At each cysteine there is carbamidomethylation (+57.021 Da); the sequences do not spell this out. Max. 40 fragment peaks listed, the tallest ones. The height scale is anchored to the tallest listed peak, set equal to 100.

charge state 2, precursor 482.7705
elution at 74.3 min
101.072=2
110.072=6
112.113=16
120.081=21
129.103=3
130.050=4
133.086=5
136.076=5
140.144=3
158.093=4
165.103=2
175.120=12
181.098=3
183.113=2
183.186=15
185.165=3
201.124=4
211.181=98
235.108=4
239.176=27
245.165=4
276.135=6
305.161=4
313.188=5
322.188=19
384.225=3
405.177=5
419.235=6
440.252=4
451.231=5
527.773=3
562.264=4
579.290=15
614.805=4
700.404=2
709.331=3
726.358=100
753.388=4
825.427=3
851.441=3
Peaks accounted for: y5 726.358 | a2 211.181 | b2 239.176 | immonium F 120.081 | y2 322.188 | a1 112.113 | y4 579.290 | y1 175.120 | internal-FQ 276.135 | internal-FQE 405.177 | y3 451.231 | y4-NH3 562.264 | y2-NH3 305.161 | y1-NH3 158.093 | y5-NH3 709.331 | y6 825.427 | immonium Q 101.072
Hits: {"(+26)-IVFQEFR": "strong, 85%"}
Calculated mass: 963.5178 Da; Precursor error: +9.0 ppm; Intensity explained: 78%; Backbone bonds with an ion: 6 of 6; Order not shown by the fragments: none

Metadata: Sampled organism(s): Homo sapiens. Conditions of this sample: strain: SK-MEL-103; material: cells; treatment: bait: FLAG-S-NRAS Q61R; extract: tandem affinity purification (anti-FLAG then S-protein). Protein digestion was performed with trypsin. Mass spectrometer Q Exactive, fragmentation HCD.